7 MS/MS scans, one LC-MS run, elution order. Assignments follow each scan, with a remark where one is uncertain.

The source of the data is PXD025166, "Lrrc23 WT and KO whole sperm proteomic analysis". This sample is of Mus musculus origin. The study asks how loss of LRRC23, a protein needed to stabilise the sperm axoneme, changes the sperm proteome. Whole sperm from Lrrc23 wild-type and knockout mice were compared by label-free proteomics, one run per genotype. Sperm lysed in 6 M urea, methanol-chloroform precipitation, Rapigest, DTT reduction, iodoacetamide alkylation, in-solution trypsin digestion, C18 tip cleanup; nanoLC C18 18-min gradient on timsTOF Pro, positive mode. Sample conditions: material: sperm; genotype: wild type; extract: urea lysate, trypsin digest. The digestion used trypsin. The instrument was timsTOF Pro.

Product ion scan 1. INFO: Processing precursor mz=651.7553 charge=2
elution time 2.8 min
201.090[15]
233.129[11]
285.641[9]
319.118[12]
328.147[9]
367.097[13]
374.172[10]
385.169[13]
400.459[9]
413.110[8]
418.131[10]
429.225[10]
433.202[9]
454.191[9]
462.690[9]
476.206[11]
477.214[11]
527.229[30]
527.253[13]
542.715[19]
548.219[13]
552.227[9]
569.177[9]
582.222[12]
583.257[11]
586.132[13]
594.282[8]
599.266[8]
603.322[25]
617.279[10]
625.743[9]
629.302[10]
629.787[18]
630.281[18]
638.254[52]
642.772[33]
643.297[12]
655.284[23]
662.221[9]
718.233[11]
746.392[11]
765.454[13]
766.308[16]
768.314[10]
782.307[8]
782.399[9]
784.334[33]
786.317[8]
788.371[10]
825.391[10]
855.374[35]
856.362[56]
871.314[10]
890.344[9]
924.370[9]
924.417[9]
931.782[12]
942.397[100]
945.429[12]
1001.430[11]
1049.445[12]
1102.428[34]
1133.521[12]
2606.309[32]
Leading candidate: unidentified

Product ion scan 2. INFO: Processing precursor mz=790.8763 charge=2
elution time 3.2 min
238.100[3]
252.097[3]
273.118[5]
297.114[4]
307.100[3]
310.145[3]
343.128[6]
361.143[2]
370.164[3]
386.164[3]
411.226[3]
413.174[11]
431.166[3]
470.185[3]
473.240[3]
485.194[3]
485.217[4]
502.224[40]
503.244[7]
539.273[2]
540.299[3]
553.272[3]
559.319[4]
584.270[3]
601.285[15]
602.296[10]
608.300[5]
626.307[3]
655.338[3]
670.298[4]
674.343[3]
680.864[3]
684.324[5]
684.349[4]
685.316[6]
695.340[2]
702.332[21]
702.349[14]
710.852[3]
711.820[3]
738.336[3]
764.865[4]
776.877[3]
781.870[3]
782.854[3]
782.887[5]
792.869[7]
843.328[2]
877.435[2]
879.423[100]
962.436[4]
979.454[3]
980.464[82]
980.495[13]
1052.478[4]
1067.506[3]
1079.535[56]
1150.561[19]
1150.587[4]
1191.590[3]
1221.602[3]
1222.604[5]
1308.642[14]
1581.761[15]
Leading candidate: (+57.02)-SQSAAVTPSSSTSSAR, probability 60%
Interpreted peaks:
273.118,b2
343.128,b3-17
413.174,b4-18
485.194,b5-17
502.224,b5
584.270,b6-17
601.285,b6
602.296,y13-18^2+
608.300,y6
674.343,a7
684.324,b7-18
685.316,b7-17
695.340,y7
702.349,b7
781.870,p-18^2+
879.423,y9
962.436,y10-18
980.464,y10
1079.535,y11
1150.561,y12
1221.602,y13
1222.604,y13 isotope
1308.642,y14

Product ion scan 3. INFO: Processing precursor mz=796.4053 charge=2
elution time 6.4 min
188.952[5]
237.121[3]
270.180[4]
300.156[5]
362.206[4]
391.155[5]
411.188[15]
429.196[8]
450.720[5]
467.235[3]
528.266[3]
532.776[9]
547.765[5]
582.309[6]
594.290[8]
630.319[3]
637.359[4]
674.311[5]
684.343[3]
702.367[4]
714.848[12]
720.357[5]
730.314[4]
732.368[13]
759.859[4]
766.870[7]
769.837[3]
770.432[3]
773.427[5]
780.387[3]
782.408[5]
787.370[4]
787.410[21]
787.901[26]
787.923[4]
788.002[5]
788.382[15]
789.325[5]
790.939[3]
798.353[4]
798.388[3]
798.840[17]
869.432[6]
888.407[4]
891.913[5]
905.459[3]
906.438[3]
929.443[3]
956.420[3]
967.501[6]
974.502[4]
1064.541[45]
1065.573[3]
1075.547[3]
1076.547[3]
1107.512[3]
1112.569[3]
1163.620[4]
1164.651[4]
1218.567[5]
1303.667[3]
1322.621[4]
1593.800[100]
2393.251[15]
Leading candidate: (+57.02)-ELEVPVHTGPNSQK, probability 25%; E(+57.02)LEVPVHTGPNSQK, probability 10%
Interpreted peaks, assuming the first:
300.156,b2
362.206,y3
411.188,b3-18
429.196,b3
528.266,b4
532.776,y10^2+
582.309,y11^2+
630.319,y6
714.848,b13-17^2+
787.410,p-18^2+
787.901,p-17^2+
967.501,y9
1064.541,y10
1163.620,y11

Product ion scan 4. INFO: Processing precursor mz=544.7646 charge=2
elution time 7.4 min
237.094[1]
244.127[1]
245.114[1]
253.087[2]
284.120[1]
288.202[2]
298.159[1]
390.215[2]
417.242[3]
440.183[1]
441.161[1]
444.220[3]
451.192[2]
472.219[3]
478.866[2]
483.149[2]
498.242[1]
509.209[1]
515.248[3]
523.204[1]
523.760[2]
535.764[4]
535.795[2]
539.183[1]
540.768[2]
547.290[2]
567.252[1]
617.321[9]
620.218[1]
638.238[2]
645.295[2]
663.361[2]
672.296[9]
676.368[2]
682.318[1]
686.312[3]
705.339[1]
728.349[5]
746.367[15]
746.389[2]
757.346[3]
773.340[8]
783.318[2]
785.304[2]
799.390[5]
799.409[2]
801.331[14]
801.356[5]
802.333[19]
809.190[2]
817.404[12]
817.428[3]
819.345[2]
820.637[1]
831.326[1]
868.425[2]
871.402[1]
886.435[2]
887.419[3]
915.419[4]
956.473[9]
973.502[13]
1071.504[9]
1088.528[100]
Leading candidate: DRAEAEEIR, probability 99%
Theoretical neutral mass: 1087.5258 Da
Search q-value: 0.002
Interpreted peaks:
288.202,y2
417.242,y3
444.220,a4
472.219,b4
535.764,p-18^2+
617.321,y5
672.296,b6
728.349,y6-18
746.367,y6
773.340,a7
783.318,b7-18
799.390,y7-18
801.331,b7
817.404,y7
956.473,y8-17
973.502,y8
1088.528,p

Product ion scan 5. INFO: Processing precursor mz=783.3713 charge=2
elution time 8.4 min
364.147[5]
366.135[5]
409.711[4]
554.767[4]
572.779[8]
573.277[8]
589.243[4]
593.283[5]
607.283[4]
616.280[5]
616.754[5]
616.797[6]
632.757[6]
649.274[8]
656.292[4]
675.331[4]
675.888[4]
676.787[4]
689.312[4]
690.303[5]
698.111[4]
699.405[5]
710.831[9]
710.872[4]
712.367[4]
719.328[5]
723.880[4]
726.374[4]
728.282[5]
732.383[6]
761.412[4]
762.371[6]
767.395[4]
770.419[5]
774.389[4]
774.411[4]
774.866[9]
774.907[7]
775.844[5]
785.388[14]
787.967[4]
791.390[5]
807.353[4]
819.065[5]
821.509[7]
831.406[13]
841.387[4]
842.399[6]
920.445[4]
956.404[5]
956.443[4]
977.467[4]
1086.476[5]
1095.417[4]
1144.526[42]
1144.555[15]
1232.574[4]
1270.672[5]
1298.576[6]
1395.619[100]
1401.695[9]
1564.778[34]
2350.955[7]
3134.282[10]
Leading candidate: GIPNVEDAENWHGK, probability 25%
Interpreted peaks:
593.283,b6-17
689.312,y12-18^2+
774.866,p-17^2+
841.387,y7
956.404,y8
1298.576,y11
1395.619,y12

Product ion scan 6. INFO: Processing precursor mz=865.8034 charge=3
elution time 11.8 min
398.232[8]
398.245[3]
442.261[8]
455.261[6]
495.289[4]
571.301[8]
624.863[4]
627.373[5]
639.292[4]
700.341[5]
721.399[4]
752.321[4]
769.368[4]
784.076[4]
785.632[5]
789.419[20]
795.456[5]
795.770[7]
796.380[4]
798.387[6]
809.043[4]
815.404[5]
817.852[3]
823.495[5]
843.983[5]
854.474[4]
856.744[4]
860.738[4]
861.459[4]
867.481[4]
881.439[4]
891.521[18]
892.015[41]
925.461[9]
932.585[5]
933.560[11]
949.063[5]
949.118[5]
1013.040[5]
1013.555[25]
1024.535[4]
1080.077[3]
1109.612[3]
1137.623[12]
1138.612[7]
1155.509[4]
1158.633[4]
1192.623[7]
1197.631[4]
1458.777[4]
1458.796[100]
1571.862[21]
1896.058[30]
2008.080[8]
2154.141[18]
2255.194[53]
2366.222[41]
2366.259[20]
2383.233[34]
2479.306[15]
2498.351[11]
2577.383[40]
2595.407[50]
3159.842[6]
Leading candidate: no peptide assigned

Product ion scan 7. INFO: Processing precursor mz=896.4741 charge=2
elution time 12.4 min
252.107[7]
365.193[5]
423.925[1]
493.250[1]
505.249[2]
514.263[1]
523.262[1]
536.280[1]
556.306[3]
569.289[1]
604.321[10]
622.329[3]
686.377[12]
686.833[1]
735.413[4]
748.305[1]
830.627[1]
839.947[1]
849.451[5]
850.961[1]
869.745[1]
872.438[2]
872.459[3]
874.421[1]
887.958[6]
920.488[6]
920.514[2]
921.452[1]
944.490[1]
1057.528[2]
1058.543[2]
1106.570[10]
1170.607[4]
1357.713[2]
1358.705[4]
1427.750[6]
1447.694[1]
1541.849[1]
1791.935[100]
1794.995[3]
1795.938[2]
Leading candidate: (+57.02)-GHIASVLNAWPEDVVK, probability 55%; GH(+57.02)IASVLNAWPEDVVK, probability 20%
Interpreted peaks, assuming the first:
252.107,b2
365.193,b3
505.249,b5-18
523.262,b5
604.321,b6-18
622.329,b6
686.377,y6
735.413,b7
849.451,b8
872.459,y7
887.958,p-17^2+
920.488,b9
1057.528,y9
1106.570,b10
1170.607,y10
1427.750,y13
1447.694,b13
1791.935,p